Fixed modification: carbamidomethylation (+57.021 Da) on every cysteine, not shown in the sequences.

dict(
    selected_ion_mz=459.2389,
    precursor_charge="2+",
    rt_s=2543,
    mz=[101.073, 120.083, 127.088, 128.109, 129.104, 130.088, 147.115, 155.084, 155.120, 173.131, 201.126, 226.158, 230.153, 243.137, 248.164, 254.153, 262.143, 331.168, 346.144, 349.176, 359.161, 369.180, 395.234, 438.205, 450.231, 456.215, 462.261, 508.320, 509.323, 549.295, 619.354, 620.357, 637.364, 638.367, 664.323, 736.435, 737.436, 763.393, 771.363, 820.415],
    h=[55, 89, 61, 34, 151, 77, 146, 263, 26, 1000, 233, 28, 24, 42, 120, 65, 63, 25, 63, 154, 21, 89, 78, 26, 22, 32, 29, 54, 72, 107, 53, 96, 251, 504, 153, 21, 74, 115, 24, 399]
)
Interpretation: PGVDSISDK
Confidence: near certain, 99%
PTMs: none
Chemical formula: C38H64N10O16
Intensity explained: 42%
Backbone bonds with an ion: 8 of 8
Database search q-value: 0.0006
Protein match: Phosphoglycerate kinase (pgk, A0A5F0N648)
Neutral mass: 916.463 Da
Specificity: one end was not made by the enzyme
Peak annotations: a(2) = 127.088, y(1)-H2O = 129.104, y(1)-NH3 = 130.088, y(1) = 147.115, b(2) = 155.084, a(3) = 226.158, b(3) = 254.153, y(2) = 262.143, y(3)-H2O = 331.168, y(3) = 349.176, internal-GVDS = 359.161, b(4) = 369.180, b(5)-H2O = 438.205, precursor-H2O 2+ = 450.231, b(5) = 456.215, y(4) = 462.261, y(5) = 549.295, y(6) = 664.323, y(7) = 763.393, b(8) = 771.363, y(8) = 820.415

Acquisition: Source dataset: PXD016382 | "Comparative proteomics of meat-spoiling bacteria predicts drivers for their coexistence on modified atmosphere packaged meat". Digestion enzyme: trypsin. Peptides were fragmented with HCD and the spectra were recorded on Q Exactive HF-X.